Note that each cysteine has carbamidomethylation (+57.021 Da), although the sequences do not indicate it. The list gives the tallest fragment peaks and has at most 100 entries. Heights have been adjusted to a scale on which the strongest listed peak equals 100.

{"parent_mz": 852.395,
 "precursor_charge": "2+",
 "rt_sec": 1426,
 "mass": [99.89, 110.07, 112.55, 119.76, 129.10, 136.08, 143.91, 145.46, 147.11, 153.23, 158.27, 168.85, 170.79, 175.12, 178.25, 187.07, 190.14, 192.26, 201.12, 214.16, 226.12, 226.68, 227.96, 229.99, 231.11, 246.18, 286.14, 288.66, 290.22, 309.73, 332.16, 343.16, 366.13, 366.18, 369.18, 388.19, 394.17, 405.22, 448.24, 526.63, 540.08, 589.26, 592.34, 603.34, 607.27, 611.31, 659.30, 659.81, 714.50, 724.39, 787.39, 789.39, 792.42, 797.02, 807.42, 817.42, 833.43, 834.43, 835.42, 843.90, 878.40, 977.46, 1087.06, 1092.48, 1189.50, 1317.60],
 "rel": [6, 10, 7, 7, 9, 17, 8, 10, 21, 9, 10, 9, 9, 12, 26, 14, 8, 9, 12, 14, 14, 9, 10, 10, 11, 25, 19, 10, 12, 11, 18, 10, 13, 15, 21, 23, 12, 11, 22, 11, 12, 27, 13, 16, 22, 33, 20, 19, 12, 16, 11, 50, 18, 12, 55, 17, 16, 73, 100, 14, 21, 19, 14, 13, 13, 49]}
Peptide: EGVTPQDVCDRYHK 0.99
PTMs: only the fixed ones
Formula: C71H110N22O25S
Matched intensity: 22%
Cleavages seen: 8 of 13
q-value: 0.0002
Source protein: Methionine--tRNA ligase (metG, A0A2M8TIC0)
Location: 68-81
Stretches of unproven order: E1-G2, P5-Q6, C9-D10, R11-H13
Fragment matches: y1 (147.11); y4 (603.34); y6 (878.40); y7 (977.46); y8 (1092.48); y10 (1317.60); y10 2+ (659.30); b2 (187.07); b3 (286.14); y1-H2O (129.10); b4-H2O (369.18); internal-QDV (343.16); imm H (110.07); imm Y (136.08)

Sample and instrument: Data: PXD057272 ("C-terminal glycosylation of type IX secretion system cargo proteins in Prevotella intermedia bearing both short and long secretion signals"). Biological source: Prevotella intermedia ATCC 25611 = DSM 20706. Digestion: trypsin. The mass spectrometer was Orbitrap Fusion Lumos.